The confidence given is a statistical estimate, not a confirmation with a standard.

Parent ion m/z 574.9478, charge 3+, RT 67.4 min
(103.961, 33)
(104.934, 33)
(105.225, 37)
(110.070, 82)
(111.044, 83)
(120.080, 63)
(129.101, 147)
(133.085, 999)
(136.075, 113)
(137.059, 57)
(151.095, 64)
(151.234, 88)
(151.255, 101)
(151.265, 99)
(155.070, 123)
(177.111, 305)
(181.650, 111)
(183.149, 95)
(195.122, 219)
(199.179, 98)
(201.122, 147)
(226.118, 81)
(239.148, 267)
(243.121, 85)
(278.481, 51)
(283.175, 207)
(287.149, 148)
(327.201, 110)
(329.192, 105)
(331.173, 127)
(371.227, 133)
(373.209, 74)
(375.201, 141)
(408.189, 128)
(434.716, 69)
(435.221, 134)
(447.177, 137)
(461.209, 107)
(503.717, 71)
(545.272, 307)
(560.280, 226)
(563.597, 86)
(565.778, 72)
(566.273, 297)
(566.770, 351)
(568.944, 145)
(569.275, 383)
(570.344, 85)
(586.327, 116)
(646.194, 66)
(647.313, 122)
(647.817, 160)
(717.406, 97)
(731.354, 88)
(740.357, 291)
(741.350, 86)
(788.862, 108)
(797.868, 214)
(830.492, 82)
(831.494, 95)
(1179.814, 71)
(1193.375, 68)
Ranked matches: {"KDWGVPGDLFGALPGR, carrying a calcium ion in place of two protons (+37.947 Da) at an undetermined site": "90%"}
Measured neutral mass: 1721.822 Da
Identified fragments:
(103.961, 33) = ?
(104.934, 33) = ?
(105.225, 37) = ?
(110.070, 82) = ?
(111.044, 83) = ?
(120.080, 63) = F immonium
(129.101, 147) = ?
(133.085, 999) = ?
(136.075, 113) = ?
(137.059, 57) = ?
(151.095, 64) = ?
(151.234, 88) = ?
(151.255, 101) = ?
(151.265, 99) = ?
(155.070, 123) = ?
(177.111, 305) = ?
(181.650, 111) = ?
(183.149, 95) = ?
(195.122, 219) = ?
(199.179, 98) = ?
(201.122, 147) = ?
(226.118, 81) = b2-H2O
(239.148, 267) = ?
(243.121, 85) = ?
(278.481, 51) = ?
(283.175, 207) = ?
(287.149, 148) = ?
(327.201, 110) = ?
(329.192, 105) = y3
(331.173, 127) = ?
(371.227, 133) = ?
(373.209, 74) = ?
(375.201, 141) = ?
(408.189, 128) = ?
(434.716, 69) = ?
(435.221, 134) = ?
(447.177, 137) = b8(2+)
(461.209, 107) = ?
(503.717, 71) = b9(2+)
(545.272, 307) = ?
(560.280, 226) = ?
(563.597, 86) = ?
(565.778, 72) = ?
(566.273, 297) = ?
(566.770, 351) = ?
(568.944, 145) = p-H2O(3+)
(569.275, 383) = y11(2+)
(570.344, 85) = y6
(586.327, 116) = ?
(646.194, 66) = ?
(647.313, 122) = y13(2+)
(647.817, 160) = y13(2+) M+1
(717.406, 97) = y7
(731.354, 88) = y14-H2O(2+)
(740.357, 291) = y14(2+)
(741.350, 86) = ?
(788.862, 108) = y15-H2O(2+)
(797.868, 214) = y15(2+)
(830.492, 82) = y8
(831.494, 95) = ?
(1179.814, 71) = ?
(1193.375, 68) = ?

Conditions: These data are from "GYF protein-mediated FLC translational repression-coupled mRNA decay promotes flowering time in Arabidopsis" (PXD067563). Organism(s): Arabidopsis thaliana. Experimental condition: material: seedlings; time: 1 week old; genotype: wild type; treatment: GFP-Trap pull-down; extract: GFP-Trap immunoprecipitate, on-bead digest. The protease used was trypsin. These are HCD spectra acquired on Orbitrap Eclipse.